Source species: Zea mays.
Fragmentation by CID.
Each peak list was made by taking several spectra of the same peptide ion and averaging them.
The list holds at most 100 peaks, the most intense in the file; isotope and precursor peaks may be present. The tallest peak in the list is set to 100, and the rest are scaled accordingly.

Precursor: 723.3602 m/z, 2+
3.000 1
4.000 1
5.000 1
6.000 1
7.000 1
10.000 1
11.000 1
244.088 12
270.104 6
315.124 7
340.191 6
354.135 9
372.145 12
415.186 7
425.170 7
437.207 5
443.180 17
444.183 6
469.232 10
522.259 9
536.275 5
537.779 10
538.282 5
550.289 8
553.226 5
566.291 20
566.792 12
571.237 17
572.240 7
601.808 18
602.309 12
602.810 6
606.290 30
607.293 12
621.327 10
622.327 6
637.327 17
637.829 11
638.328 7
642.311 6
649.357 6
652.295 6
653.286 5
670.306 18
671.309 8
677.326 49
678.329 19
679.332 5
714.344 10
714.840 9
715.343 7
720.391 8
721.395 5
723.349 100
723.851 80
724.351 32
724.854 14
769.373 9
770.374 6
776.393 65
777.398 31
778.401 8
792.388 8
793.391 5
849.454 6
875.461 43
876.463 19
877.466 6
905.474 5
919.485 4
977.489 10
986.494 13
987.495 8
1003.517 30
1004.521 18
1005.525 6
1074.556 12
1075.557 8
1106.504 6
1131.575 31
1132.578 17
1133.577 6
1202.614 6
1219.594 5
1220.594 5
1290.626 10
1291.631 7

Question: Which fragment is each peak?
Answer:
  340.19 y3 +LAH
  469.23 y4 +E
  606.29 y5 +H
  677.33 y6 +A
  776.39 y7 +V
  875.46 y8 +V
  1003.52 y9 +Q
  1074.56 y10 +A
  537.78 y10^2
  1131.58 y11 +G
  566.29 y11^2
  1202.61 y12 +A
  601.81 y12^2
  637.33 y13^2 +A
  244.09 b3 +GDA
  315.12 b4 +A
  372.15 b5 +G
  443.18 b6 +A
  571.24 b7 +Q
  670.31 b8 +V
  769.37 b9 +V
  1106.50 b12 +AHE
  1219.59 b13 +L
  1290.63 b14 +A
  986.49 y9-NH3
  354.14 b5-H2O
  425.17 b6-H2O
  553.23 b7-H2O
  652.30 b8-H2O
  653.29 b8-NH3
  415.19 a6
  642.31 a8
  714.34 precursor-H2O^2
  723.35 precursor^2
  437.21 int(VAHE)
  444.18 b6+i
  538.28 y10^2+i
  566.79 y11^2+i
  572.24 b7+i
  602.31 y12^2+i
  602.81 y12^2+2i
  607.29 y5+i
  637.83 y13^2+i
  638.33 y13^2+2i
  671.31 b8+i
  678.33 y6+i
  679.33 y6+2i
  714.84 precursor-H2O^2+i
  715.34 precursor-H2O^2+2i
  723.85 precursor^2+i
  724.35 precursor^2+2i
  724.85 precursor^2+3i
  770.37 b9+i
  777.40 y7+i
  778.40 y7+2i
  876.46 y8+i
  877.47 y8+2i
  987.50 y9-NH3+i
  1004.52 y9+i
  1005.53 y9+2i
  1075.56 y10+i
  1132.58 y11+i
  1133.58 y11+2i
  1220.59 b13+i
  1291.63 b14+i

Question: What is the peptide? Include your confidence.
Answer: GDAAGAQVVAHELAH (secure, 99%)

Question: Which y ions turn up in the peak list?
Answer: y3, y4, y5, y6, y7, y8, y9, y10, y11, y12 and y13.

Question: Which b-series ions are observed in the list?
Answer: b3, b4, b5, b6, b7, b8, b9, b12, b13 and b14.

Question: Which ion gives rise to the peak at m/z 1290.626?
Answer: The ion observed at m/z 1290.626 is b14. It represents the first 14 residues (GDAAGAQVVAHELA), charge 1+.